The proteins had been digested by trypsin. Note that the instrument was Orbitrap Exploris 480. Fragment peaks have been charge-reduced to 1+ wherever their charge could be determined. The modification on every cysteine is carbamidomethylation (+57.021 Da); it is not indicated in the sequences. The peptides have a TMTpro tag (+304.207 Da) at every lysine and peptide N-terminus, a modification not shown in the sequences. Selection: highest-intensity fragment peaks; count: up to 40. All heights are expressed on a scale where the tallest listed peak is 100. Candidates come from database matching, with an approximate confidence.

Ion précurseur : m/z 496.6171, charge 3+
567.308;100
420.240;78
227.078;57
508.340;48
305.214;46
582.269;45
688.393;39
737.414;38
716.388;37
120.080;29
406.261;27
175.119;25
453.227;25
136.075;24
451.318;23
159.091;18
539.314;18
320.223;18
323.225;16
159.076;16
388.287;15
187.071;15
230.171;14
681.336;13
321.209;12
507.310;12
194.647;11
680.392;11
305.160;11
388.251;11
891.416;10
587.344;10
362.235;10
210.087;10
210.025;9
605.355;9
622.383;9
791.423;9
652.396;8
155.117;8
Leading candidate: DFIGENGK
Match probability: 99%
Modified residues: only the fixed ones
Monoisotopic mass: 1486.8277 Da
Mass error: +1.2 ppm
Explained intensity: 48%
Bonds covered: 7 of 7
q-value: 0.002
Neutral mass: 1486.829 Da
Order taken from the database: none
Labelled peaks: 451.32 y1, 508.34 y2, 622.38 y3, 420.24 b1, 567.31 b2, 680.39 b3, 737.41 b4, 605.36 y3-NH3, 791.42 y5-NH3, 539.31 a2, 652.40 a3, 159.08 int GE-CO, 187.07 int GE, 120.08 imm F, 305.21 intact tag